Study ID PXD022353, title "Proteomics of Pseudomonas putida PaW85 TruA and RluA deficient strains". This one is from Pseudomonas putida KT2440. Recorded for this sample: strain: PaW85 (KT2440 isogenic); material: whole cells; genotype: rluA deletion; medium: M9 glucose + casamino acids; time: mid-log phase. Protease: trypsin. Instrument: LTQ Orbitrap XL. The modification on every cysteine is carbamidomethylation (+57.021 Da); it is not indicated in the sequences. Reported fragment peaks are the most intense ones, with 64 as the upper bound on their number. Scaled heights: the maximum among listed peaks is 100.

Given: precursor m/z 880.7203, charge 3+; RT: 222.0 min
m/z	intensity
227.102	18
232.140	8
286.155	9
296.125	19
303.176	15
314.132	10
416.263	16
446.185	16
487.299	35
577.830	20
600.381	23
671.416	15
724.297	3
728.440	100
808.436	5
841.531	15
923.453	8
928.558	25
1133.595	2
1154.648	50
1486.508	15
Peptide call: VWCFMGDGECDEPESLGAIALAGR
How sure: almost certain, 99%
Other candidates: none close
Mods: only the fixed ones | Elemental formula: C112H170N30O38S3 | Precursor error: -2.4 ppm | Bond coverage: 13 of 23 | Species: Pseudomonas putida | Measured neutral mass: 2639.139 Da
Peak identities: y(2)+ at 232.140, y(3)+ at 303.176, y(4)+ at 416.263, y(5)+ at 487.299, y(6)+ at 600.381, y(7)+ at 671.416, y(8)+ at 728.440, y(9)+ at 841.531, y(10)+ at 928.558, y(12)+ at 1154.648, y(12)++ at 577.830, b(2)+ at 286.155, b(3)+ at 446.185, b(5)+ at 724.297, b(12)+ at 1486.508, internal EP at 227.102, internal PES-H2O at 296.125, internal PES at 314.132